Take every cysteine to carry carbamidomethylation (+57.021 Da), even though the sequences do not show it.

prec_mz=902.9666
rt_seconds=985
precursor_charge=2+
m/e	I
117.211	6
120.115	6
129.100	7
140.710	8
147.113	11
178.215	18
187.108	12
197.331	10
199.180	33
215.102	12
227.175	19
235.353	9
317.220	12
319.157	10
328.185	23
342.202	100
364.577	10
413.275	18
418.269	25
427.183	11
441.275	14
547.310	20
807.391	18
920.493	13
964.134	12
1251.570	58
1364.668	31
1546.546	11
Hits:
#1 ILDVIDDTIEMETGLK (0.99)
Molecular formula: C78H133N17O29S | Calculated mass: 1803.9176 Da | Share of listed intensity explained: 78% | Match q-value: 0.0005 | Observed mass: 1803.919 Da
Peak assignments:
mz,ion
147.113,y1
317.220,y3
418.269,y4
547.310,y5
807.391,y7
920.493,y8
1251.570,y11
1364.668,y12
227.175,b2
342.202,b3
441.275,b4
199.180,a2
413.275,a4
187.108,int(DV-CO)
215.102,int(DV)
328.185,int(LDV)

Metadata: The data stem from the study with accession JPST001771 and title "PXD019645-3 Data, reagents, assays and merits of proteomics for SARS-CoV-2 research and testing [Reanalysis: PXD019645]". Sample details: material: cells. Digestion of the proteins employed trypsin. Analysis was carried out on Orbitrap Fusion Lumos.